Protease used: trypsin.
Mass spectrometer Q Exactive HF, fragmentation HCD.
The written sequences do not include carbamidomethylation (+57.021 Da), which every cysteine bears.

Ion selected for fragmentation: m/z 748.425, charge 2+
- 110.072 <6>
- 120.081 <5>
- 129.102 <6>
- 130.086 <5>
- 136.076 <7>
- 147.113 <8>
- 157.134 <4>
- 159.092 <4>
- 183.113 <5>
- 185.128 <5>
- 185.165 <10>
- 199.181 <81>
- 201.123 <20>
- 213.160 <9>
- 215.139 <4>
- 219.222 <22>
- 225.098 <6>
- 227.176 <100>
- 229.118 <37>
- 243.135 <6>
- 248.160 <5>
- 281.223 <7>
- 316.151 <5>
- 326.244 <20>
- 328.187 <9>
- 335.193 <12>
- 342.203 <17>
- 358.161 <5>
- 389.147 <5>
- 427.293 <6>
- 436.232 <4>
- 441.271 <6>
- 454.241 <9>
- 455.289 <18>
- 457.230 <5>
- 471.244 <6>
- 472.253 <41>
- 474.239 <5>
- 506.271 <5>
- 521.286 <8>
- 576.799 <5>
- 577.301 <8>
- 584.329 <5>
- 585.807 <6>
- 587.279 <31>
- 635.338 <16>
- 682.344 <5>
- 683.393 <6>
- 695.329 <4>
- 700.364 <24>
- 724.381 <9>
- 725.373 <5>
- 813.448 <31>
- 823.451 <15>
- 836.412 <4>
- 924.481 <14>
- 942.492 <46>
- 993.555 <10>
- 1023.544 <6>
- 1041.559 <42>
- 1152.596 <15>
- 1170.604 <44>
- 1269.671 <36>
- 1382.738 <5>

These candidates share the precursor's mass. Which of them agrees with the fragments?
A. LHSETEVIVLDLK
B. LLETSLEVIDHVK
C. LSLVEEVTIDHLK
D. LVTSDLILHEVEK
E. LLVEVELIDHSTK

Answer: E
The b and y ions that match come to 2 for A, 5 for B, 3 for C, 3 for D and 18 for E.

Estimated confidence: 99%
Annotation: 110.072 = imm(H), 129.102 = y1-18, 130.086 = y1-17, 147.113 = y1, 185.165 = internal LV-28, 199.181 = a2, 201.123 = internal VE-28, 213.160 = internal LV, 215.139 = internal EL-28, 225.098 = internal HS, 227.176 = b2, 229.118 = internal VE, 243.135 = internal EL, 248.160 = y2, 326.244 = b3, 328.187 = internal VEV, 335.193 = y3, 342.203 = internal LVE, 358.161 = internal EVE, 427.293 = a4, 441.271 = internal LVEV, 454.241 = y4-18, 455.289 = b4, 457.230 = internal VEVE, 471.244 = internal EVEL, 472.253 = y4, 521.286 = y9^2, 576.799 = y10-18^2, 585.807 = y10^2, 587.279 = y5, 635.338 = y11^2, 683.393 = b6, 700.364 = y6, 813.448 = y7, 924.481 = y8-18, 942.492 = y8, 1023.544 = y9-18, 1041.559 = y9, 1152.596 = y10-18, 1170.604 = y10, 1269.671 = y11